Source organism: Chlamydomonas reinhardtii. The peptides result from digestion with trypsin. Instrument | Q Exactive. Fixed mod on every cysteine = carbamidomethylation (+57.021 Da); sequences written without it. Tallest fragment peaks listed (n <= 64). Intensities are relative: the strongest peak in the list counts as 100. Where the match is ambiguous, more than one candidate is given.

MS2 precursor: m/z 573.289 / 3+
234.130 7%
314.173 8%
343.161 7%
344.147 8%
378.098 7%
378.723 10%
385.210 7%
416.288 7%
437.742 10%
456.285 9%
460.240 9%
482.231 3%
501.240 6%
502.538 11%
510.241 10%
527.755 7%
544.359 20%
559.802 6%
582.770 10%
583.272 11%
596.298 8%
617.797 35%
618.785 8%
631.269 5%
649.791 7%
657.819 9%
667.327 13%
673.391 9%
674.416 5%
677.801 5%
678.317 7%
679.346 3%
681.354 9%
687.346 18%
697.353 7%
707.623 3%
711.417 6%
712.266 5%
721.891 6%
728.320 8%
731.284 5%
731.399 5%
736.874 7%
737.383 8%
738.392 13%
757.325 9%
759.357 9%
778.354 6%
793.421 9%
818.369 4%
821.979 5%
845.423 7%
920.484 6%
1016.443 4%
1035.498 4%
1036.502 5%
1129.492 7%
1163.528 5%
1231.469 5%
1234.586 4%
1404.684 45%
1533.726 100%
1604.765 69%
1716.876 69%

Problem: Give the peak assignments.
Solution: b3 314.173, b4 385.210, y7++ 460.240, y4 544.359, y10++ 617.797, y11++ 667.327, y10 1234.586, y12 1404.684, y13 1533.726, y14 1604.765

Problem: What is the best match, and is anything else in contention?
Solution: IAEAVAEDDMEQLKR
Assignment confidence: confident, 99%

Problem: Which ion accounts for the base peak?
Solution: The ion observed at m/z 1533.726 is y13. It represents the last 13 residues (EAVAEDDMEQLKR), charge 1+.